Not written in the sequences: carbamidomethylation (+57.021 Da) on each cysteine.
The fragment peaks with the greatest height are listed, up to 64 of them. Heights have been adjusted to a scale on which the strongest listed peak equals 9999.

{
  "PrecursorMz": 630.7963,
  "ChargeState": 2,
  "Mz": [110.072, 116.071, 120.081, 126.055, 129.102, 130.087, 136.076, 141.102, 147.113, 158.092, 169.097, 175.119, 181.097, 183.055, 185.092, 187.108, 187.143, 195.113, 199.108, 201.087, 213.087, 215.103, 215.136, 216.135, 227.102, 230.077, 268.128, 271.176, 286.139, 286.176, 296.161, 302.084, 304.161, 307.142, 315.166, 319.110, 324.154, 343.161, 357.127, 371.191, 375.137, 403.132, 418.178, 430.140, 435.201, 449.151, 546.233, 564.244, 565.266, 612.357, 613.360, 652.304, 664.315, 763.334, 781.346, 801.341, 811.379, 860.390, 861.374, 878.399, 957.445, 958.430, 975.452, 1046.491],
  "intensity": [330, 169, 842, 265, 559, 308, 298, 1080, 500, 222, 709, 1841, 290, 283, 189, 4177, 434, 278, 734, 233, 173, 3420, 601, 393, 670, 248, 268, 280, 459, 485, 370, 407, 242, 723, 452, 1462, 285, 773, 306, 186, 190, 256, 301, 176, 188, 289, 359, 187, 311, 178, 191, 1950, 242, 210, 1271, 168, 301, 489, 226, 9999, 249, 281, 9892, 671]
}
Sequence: DVAPPESAW[+3.9949]ER
P(correct): 85%
Close rivals: none found
Calculated monoisotopic mass: 1259.5782 Da
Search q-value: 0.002
Measured neutral mass: 1259.578 Da
Identified fragments: internal AP-CO = 141.102, y1-NH3+ = 158.092, internal AP = 169.097, y1+ = 175.119, a2+ = 187.108, internal PP = 195.113, internal PE-CO = 199.108, b2+ = 215.103, internal PE = 227.102, b3-H2O+ = 268.128, b3+ = 286.139, y2+ = 304.161, internal PPE = 324.154, y5+ = 652.304, y6-H2O+ = 763.334, y6+ = 781.346, y7-H2O+ = 860.390, y7-NH3+ = 861.374, y7+ = 878.399, y8-NH3+ = 958.430, y8+ = 975.452, y9+ = 1046.491

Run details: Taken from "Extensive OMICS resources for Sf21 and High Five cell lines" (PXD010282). The study's record names Spodoptera frugiperda and Trichoplusia ni. Cleavage enzyme: trypsin. Note that fragments of known charge are reported as if singly charged.